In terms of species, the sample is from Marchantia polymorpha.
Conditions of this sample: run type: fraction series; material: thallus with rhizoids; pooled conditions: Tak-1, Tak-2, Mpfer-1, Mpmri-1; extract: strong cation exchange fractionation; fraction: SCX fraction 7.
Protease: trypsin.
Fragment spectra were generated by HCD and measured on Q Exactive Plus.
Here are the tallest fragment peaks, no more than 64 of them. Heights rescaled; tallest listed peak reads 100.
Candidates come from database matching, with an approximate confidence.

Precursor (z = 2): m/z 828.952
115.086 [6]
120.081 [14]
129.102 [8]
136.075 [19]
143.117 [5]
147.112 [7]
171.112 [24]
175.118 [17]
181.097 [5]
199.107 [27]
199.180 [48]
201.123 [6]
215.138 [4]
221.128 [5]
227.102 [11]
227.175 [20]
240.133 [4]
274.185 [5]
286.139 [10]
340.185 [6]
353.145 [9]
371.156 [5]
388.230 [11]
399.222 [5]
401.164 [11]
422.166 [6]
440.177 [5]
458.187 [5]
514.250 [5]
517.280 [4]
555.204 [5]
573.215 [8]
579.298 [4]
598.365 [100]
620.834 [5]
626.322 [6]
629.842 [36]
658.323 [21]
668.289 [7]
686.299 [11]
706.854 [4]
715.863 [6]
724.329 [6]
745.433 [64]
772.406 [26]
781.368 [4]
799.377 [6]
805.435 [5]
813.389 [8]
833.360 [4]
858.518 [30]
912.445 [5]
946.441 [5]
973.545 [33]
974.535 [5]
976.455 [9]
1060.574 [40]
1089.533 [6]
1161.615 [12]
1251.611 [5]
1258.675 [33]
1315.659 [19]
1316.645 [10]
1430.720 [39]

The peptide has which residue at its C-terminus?
It is arginine (R).

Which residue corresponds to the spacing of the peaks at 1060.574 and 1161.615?
The gap is 101.041, which matches threonine (T), residue mass 101.048.

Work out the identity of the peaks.
175.118 → y1 +R
274.185 → y2 +V
388.230 → y3 +N
598.365 → y5 +PI
745.433 → y6 +F
858.518 → y7 +I
973.545 → y8 +D
1060.574 → y9 +S
1161.615 → y10 +T
1258.675 → y11 +P
629.842 → y11^2
1430.720 → y13 +N(+0.98)G
715.863 → y13^2
772.406 → y14^2 +L
227.175 → b2 +LL
399.222 → b4 +N(+0.98)G
799.377 → b8
620.834 → y11-H2O^2
706.854 → y13-H2O^2
781.368 → b8-H2O
199.180 → a2
171.112 → int PT-CO
181.097 → int PT-H2O
199.107 → int PT
286.139 → int LN(+0.98)G
371.156 → int N(+0.98)GPT
401.164 → int PTSD
514.250 → int PTSDI
120.081 → F immonium

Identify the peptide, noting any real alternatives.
{"LLN(+0.98)GPTSDIFPINVR": "98%"}